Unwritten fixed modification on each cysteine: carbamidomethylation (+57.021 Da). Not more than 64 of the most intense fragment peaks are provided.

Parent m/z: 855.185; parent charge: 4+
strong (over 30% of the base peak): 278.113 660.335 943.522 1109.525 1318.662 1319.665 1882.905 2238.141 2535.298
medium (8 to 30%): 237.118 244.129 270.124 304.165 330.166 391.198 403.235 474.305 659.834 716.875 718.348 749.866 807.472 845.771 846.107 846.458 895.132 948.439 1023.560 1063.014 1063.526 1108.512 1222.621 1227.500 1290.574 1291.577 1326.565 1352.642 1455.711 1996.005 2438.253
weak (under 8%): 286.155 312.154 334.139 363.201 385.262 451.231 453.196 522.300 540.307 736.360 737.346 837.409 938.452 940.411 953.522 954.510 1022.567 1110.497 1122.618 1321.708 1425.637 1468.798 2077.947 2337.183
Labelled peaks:
474.305: y4
846.458: y7
943.522: y8
1318.662: y11
659.834: y11(2+)
1455.711: y12
1882.905: y16
1996.005: y17
1063.014: y18(2+)
2238.141: y19
2337.183: y20
2438.253: y21
2535.298: y22
845.771: y22(3+)
330.166: b3
736.360: b7
312.154: b3-H2O
718.348: b7-H2O
1063.526: b10-H2O
244.129: int. KD
391.198: int. TAAF
846.107: y22(3+)+i
1319.665: y11+i
Peptide call: IDTYTAAFPTVLEIPSKDHPYDPEKDSVLR, probable
Chemical formula: C155H237N37O50; Cleavages seen: 14 of 29; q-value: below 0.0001; Protein match: V-type proton ATPase subunit F (SMACR_01757, A0A8S9A406); Residues: 87-116; Organism: Sordaria macrospora; Observed mass: 3416.711 Da; Order taken from the database: I1-T3, Y4-A7, P15-D18, P20-D22, E24-D26, S27-R30

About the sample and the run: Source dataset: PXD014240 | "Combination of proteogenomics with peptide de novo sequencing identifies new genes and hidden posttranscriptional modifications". Biological source: Sordaria macrospora. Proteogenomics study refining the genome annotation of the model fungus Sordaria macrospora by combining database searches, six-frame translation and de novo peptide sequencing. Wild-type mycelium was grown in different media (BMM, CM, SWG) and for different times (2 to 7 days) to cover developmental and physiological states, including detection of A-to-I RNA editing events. Conditions of this sample: strain: R19027 (wild type); genotype: wild type; genome: PRJNA391581; material: mycelium; time: 7 days; medium: BMM liquid medium; method: trypsin digestion, pH 8. Enzyme used for proteolysis: trypsin.